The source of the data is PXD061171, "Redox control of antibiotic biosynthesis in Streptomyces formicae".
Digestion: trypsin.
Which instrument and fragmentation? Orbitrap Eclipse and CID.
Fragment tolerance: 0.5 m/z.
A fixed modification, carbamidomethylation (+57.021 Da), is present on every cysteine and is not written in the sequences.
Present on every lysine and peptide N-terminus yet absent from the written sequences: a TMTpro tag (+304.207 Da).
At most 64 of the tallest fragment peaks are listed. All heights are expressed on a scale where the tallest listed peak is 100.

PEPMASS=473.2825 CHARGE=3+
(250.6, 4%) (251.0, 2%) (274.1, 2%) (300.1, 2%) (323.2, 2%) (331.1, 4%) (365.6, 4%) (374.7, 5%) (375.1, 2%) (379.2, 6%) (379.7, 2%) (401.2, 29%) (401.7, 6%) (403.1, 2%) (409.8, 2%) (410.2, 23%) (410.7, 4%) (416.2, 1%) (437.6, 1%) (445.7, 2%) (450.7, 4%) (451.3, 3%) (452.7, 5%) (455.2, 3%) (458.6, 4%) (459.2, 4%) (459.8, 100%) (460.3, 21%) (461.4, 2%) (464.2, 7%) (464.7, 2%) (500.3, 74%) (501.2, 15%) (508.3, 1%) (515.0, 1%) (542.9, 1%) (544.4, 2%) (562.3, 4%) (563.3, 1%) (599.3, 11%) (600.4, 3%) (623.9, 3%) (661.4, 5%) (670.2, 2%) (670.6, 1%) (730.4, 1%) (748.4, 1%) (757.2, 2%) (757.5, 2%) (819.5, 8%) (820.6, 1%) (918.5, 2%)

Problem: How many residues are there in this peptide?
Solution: 11 amino acid residues.

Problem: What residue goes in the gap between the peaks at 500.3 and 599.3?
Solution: The gap equals 99.0 and corresponds to valine (V), which has a residue mass of 99.1.

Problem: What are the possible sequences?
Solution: VSAVSAVPEVR
How sure: secure
Runners-up: nothing close

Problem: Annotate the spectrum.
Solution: 250.6: y4^2; 374.7: b5^2; 379.2: y7^2; 401.2: b6-H2O^2; 410.2: b6^2; 459.8: b7^2; 464.2: y9^2; 500.3: y4; 501.2: y4 M+1; 562.3: b3; 563.3: b3 M+1; 599.3: y5; 600.4: y5 M+1; 661.4: b4; 748.4: b5; 757.5: y7; 819.5: b6; 820.6: b6 M+1

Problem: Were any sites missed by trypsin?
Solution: None were missed.

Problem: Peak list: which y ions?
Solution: y4, y5, y7 and y9.